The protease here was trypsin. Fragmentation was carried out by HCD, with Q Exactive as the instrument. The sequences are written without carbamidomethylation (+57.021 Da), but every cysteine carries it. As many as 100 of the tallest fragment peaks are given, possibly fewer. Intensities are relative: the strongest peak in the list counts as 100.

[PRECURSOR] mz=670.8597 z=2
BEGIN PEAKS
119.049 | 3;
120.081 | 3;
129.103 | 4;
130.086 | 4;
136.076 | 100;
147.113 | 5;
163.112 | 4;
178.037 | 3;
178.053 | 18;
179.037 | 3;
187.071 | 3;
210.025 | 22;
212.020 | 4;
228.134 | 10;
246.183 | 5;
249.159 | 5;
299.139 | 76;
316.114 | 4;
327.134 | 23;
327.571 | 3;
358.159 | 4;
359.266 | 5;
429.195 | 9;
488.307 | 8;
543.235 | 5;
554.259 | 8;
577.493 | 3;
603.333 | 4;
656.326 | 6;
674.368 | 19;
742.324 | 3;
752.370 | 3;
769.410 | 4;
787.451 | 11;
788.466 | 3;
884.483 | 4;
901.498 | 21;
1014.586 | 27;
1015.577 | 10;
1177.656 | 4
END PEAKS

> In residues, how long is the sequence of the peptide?
11 residues in total.

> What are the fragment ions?
147.113 -> y1 +K | 246.183 -> y2 +V | 359.266 -> y3 +L | 488.307 -> y4 +E | 603.333 -> y5 +D | 674.368 -> y6 +A | 787.451 -> y7 +L | 901.498 -> y8 +N | 1014.586 -> y9 +L | 1177.656 -> y10 +Y | 327.134 -> b2 +YY | 554.259 -> b4 +LN | 129.103 -> y1-H2O | 130.086 -> y1-NH3 | 884.483 -> y8-NH3 | 299.139 -> a2 | 187.071 -> internal AD | 228.134 -> internal LN | 316.114 -> internal ADE | 358.159 -> internal DEL | 429.195 -> internal LADE | 136.076 -> imm. Y

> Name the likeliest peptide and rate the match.
YYLNLADELVK (0.99)

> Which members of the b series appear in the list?
b2 and b4.

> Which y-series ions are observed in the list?
y1, y2, y3, y4, y5, y6, y7, y8, y9 and y10.